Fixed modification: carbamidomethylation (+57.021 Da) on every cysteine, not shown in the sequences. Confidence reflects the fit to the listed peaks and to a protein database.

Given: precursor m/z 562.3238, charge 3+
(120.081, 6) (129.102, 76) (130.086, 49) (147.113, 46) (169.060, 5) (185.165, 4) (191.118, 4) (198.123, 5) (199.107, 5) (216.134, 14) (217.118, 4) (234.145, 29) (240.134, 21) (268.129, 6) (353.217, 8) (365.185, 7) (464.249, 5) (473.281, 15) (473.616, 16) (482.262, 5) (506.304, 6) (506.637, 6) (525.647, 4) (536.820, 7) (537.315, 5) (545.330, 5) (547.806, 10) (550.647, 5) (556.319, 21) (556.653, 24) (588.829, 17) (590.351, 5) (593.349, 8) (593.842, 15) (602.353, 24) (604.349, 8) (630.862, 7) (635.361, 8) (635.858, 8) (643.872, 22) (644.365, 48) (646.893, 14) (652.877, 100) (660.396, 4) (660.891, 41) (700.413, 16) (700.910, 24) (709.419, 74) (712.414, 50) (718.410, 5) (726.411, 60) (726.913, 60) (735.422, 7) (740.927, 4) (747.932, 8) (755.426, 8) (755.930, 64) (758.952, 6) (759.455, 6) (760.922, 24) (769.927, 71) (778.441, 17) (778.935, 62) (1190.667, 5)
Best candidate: [Gln->pyro-Glu]-QGVLTNSRVRLLMSK - very strong
Formula: C72H129N23O21S
Calculated monoisotopic mass: 1683.9454 Da
Explained intensity: 75%
Bond coverage: 10 of 14
Protein match: 40S ribosomal protein S6 (LOC113503306, A0A7E5WJQ8)
Position in protein: 65-79
Organism: Trichoplusia ni
Precursor neutral mass: 1683.950 Da
Residues whose order the peaks leave open: Q1-G2, S7-R10
Annotated peaks: y11²⁺ at 652.877, y1-H2O at 129.102, y12²⁺ at 709.419, b14²⁺ at 769.927, b13²⁺ M+1 at 726.913, b13²⁺ at 726.411, y1-NH3 at 130.086, y11-NH3²⁺ at 644.365, y1 at 147.113, b12²⁺ at 660.891, y2 at 234.145, y12-NH3²⁺ at 700.910, p-NH3³⁺ at 556.653, y10²⁺ at 602.353, b14-H2O²⁺ at 760.922, y11-H2O²⁺ at 643.872, p-H2O³⁺ at 556.319, a3 at 240.134, y12³⁺ M+1 at 473.616, y12-H2O²⁺ at 700.413, y10-NH3²⁺ at 593.842, y12³⁺ at 473.281, y2-H2O at 216.134, b10²⁺ at 547.806, y10-H2O²⁺ at 593.349, b11²⁺ at 604.349, y3 at 365.185, y9-NH3²⁺ at 536.820, y13³⁺ M+1 at 506.637, b3 at 268.129, y13²⁺ M+1 at 759.455, y13²⁺ at 758.952, y13³⁺ at 506.304, y9²⁺ at 545.330, b2 at 169.060, b5 at 482.262, b11-NH3 at 1190.667, b5-H2O at 464.249, y2-NH3 at 217.118

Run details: The sample was prepared from Trichoplusia ni. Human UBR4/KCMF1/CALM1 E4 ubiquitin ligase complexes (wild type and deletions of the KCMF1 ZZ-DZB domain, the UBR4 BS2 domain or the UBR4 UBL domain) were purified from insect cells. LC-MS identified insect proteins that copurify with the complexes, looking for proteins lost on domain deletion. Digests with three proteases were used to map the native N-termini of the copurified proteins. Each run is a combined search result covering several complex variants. Sample details: strain: High Five cells; material: purified recombinant human UBR4/KCMF1/CALM1 complex with copurified insect proteins; extract: HisTrap affinity and size-exclusion purification. Protease: trypsin. Instrument used: Orbitrap Exploris 480. Fragmentation used: HCD.